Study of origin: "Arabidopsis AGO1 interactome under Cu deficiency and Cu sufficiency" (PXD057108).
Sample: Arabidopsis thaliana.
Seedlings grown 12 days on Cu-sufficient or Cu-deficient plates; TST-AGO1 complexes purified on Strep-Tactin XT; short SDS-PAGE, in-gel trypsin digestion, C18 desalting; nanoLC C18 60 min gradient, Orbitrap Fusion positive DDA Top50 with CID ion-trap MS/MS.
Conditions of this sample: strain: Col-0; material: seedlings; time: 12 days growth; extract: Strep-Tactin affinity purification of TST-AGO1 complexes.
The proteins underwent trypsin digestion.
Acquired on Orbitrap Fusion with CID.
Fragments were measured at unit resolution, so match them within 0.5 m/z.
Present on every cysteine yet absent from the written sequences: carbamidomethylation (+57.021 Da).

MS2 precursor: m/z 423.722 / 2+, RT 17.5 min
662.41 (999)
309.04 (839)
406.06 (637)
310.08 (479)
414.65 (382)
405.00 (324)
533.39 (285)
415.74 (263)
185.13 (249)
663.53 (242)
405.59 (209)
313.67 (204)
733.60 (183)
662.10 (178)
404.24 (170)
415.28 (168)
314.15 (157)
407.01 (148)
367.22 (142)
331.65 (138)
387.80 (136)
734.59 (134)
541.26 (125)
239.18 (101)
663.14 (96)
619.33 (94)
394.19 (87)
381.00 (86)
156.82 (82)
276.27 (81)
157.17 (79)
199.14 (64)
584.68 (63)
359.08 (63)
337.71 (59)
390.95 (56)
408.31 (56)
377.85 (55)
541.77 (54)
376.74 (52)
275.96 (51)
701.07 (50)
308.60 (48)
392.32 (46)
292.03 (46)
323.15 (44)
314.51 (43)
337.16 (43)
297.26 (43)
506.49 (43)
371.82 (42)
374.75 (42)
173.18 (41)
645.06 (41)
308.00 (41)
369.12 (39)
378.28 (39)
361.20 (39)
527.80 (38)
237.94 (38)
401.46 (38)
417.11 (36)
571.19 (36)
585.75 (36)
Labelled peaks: 276.27 (y2 +TR), 404.24 (y3 +Q), 533.39 (y4 +E), 662.41 (y5 +E), 331.65 (y5 2+), 733.60 (y6 +A), 367.22 (y6 2+), 185.13 (b2 +LA), 314.15 (b3 +E), 571.19 (b5 +EQ), 414.65 (prec-H2O 2+)
Possible peptides:
* LAEEQTR (98%)
Modified residues: none | Formula: C34H59N11O14 | Theoretical neutral mass: 845.4243 Da | Backbone bonds with an ion: 5 of 6 | Neutral mass: 845.429 Da